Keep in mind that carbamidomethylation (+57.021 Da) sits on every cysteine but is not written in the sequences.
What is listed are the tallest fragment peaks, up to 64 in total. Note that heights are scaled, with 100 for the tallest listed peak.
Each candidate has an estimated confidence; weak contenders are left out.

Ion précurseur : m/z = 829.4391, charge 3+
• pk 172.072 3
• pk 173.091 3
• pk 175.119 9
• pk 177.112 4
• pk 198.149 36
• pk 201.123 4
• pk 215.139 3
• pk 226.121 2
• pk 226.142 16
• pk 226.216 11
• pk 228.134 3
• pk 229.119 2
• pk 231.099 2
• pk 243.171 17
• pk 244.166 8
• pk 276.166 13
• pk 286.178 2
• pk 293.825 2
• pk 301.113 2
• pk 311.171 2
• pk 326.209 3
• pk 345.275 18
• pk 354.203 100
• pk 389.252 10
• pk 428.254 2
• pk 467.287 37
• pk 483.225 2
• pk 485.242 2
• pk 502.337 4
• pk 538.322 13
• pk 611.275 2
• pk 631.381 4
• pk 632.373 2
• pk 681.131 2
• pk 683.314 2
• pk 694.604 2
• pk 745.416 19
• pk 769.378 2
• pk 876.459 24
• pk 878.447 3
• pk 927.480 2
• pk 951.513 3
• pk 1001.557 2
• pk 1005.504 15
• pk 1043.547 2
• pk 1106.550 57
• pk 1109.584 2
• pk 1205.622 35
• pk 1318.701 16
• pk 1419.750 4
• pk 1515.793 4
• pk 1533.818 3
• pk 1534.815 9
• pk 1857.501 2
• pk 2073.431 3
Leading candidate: LIQLAEGN(deam)LNTLVTEMNELLTR
Assignment confidence: weak
Competing matches: LIQ(deam)LAEGNLNTLVTEMNELLTR [very weak]; LIQLAEGNLN(deam)TLVTEMNELLTR [very weak]; LIQLAEGNLNTLVTEMNELLTR isolated at M+1 [very weak]
Taxon: Homo sapiens
Peak annotations (best match):
• pk 172.072 3 "none"
• pk 173.091 3 "none"
• pk 175.119 9 "y_1"
• pk 177.112 4 "none"
• pk 198.149 36 "none"
• pk 201.123 4 "none"
• pk 215.139 3 "none"
• pk 226.121 2 "none"
• pk 226.142 16 "none"
• pk 226.216 11 "none"
• pk 228.134 3 "none"
• pk 229.119 2 "none"
• pk 231.099 2 "none"
• pk 243.171 17 "none"
• pk 244.166 8 "none"
• pk 276.166 13 "y_2"
• pk 286.178 2 "none"
• pk 293.825 2 "none"
• pk 301.113 2 "none"
• pk 311.171 2 "none"
• pk 326.209 3 "none"
• pk 345.275 18 "none"
• pk 354.203 100 "none"
• pk 389.252 10 "y_3"
• pk 428.254 2 "internal-NTLV"
• pk 467.287 37 "none"
• pk 483.225 2 "none"
• pk 485.242 2 "none"
• pk 502.337 4 "y_4"
• pk 538.322 13 "none"
• pk 611.275 2 "none"
• pk 631.381 4 "y_5"
• pk 632.373 2 "none"
• pk 681.131 2 "none"
• pk 683.314 2 "none"
• pk 694.604 2 "none"
• pk 745.416 19 "y_6"
• pk 769.378 2 "none"
• pk 876.459 24 "y_7"
• pk 878.447 3 "none"
• pk 927.480 2 "none"
• pk 951.513 3 "none"
• pk 1001.557 2 "none"
• pk 1005.504 15 "y_8"
• pk 1043.547 2 "none"
• pk 1106.550 57 "y_9"
• pk 1109.584 2 "none"
• pk 1205.622 35 "y_10"
• pk 1318.701 16 "y_11"
• pk 1419.750 4 "y_12"
• pk 1515.793 4 "y_13-H2O"
• pk 1533.818 3 "y_13"
• pk 1534.815 9 "none"
• pk 1857.501 2 "none"
• pk 2073.431 3 "none"

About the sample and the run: Sample source (organism): Homo sapiens. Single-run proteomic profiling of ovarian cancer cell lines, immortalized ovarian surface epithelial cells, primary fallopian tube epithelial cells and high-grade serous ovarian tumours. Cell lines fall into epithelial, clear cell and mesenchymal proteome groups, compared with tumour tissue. The sample: material: high-grade serous ovarian tumour tissue; clinical group: high-grade serous ovarian cancer. The protease used was trypsin. Fragmentation: HCD.